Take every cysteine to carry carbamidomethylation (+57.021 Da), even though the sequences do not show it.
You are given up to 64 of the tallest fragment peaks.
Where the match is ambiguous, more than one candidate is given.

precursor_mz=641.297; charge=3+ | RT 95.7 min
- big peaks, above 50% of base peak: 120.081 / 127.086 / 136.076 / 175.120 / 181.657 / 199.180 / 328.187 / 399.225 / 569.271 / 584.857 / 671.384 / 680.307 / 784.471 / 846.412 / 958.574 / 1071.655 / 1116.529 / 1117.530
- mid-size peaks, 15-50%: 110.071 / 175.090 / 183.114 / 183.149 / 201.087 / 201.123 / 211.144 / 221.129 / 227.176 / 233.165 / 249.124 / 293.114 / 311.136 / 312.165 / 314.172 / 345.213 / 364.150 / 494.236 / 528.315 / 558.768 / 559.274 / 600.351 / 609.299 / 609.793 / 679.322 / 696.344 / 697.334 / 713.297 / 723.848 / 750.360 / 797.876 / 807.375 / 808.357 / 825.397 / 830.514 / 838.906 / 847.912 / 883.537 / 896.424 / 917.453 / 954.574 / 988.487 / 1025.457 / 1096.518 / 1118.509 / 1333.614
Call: AMYEAFLAEAQQGEAHVG
Probability: 0.90
Close rivals: n/a
Monoisotopic mass: 1920.8676 Da
Intensity explained: 29%
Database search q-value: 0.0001
From protein: HTH-type transcriptional regulatory protein RaaS (raaS, O86312)
Position in protein: 195-212
Protein's organism: Mycobacterium tuberculosis
Residues the ladder does not order: A1-F6, G13-A15, H16-G18
Matched peaks: [(569.271, "y6"), (136.076, "Y immonium"), (120.081, "F immonium"), (680.307, "y7-NH3"), (175.090, "a2"), (896.424, "y9"), (494.236, "y5-H2O"), (312.165, "y3"), (825.397, "y8"), (697.334, "y7"), (1096.518, "y11"), (713.297, "b6"), (364.150, "internal YEA"), (679.322, "y7-H2O"), (110.071, "H immonium"), (314.172, "internal LAE"), (1025.457, "y10"), (808.357, "b7-H2O"), (807.375, "y8-H2O")]
Probable second peptide in the scan: DIVAVIASPLQR, charge 2, m/z 641.38; its peaks: y1 175.120, b3 328.187, b4 399.225, y5 600.351, y6 671.384, y7 784.471, y8 883.537, y9 954.574

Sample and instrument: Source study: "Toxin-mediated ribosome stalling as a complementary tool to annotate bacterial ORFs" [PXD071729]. The origin of the sample is Mycobacterium tuberculosis H37Rv. The protease used was trypsin. MS instrument: Orbitrap Eclipse.